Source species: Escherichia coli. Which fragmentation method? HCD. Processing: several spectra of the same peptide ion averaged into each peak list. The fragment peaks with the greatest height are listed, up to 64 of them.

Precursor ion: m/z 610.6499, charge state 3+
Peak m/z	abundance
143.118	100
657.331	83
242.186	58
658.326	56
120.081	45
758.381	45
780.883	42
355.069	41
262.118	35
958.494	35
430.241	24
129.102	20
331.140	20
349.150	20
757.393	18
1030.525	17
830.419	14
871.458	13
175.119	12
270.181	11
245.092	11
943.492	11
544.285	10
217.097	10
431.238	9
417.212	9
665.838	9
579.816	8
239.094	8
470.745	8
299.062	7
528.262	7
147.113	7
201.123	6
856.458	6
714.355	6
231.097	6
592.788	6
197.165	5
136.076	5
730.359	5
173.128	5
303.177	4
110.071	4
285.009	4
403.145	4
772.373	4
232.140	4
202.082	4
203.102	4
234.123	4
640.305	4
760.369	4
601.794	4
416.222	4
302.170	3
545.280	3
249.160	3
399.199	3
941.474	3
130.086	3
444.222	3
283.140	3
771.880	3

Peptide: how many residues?
Length: 17 residues.

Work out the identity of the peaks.
y1 +R at 175.119 | y2 +G at 232.140 | y4 +PT at 430.241 | y5 +N at 544.285 | y6 +N at 658.326 | y7 +V at 757.393 | y8 +V at 856.458 | y9 +S at 943.492 | y10 +S at 1030.525 | y11²⁺ +K at 579.816 | y13²⁺ +GD at 665.838 | y14²⁺ +E at 730.359 | y15²⁺ +T at 780.883 | y16²⁺ +V at 830.419 | b2 +(cam)-IV at 270.181 | b8²⁺ at 444.222 | y13-NH3²⁺ at 657.331 | y15-H2O²⁺ at 771.880 | y15-NH3²⁺ at 772.373 | a1 at 143.118 | a2 at 242.186 | internal VT-CO at 173.128 | internal VT at 201.123 | internal TE-CO at 203.102 | internal TE at 231.097 | internal TEGD at 403.145 | y4 isotope at 431.238 | y5 isotope at 545.280

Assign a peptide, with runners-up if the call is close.
(cam)-IVTEGDKSSVVNNPTGR
Reliability: very high, 99%

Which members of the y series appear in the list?
y1, y2, y4, y5, y6, y7, y8, y9, y10, y11, y13, y14, y15 and y16.

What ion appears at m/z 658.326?
The peak at m/z 658.326 belongs to y6, i.e. the last 6 residues (NNPTGR), charge 1+.

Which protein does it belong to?
Stationary-phase-induced ribosome-associated protein (sra, P68191), residues 23 to 39.